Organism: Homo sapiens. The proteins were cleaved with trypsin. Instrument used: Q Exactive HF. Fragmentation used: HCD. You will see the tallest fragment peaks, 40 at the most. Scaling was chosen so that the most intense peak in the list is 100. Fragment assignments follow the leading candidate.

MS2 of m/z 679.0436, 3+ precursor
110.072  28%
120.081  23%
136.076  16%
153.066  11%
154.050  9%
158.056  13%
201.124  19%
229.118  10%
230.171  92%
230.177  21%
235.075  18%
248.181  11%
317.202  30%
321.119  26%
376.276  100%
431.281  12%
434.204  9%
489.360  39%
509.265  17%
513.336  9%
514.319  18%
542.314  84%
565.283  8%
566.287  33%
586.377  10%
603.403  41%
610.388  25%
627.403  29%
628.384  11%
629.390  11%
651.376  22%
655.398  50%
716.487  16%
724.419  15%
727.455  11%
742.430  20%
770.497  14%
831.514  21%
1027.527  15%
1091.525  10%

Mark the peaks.
y1 at 376.276 | y2 at 489.360 | y3 at 603.403 | y4 at 716.487 | y5 at 831.514 | b1 at 317.202 | b3 at 542.314 | b4 at 655.398 | b5 at 742.430 | b8 at 1091.525 | y3-NH3 at 586.377 | b5-H2O at 724.419 | b8-CH4SO at 1027.527 | a3 at 514.319 | a4 at 627.403 | int IS at 201.124 | int DI at 229.118 | int SM[Oxidation] at 235.075 | whole tag at 230.171

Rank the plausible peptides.
[TMT6plex]-SPQISM[Oxidation]SDIDLNLK[TMT6plex]
Confidence: 0.99
Competing matches: none

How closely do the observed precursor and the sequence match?
Since the calculated m/z is 679.0430, the error works out to +0.8 ppm.

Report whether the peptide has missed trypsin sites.
The peptide contains none.

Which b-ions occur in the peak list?
b1, b3, b4, b5 and b8.

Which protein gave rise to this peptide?
Neuroblast differentiation-associated protein AHNAK (AHNAK, Q09666), residues 4516 to 4529.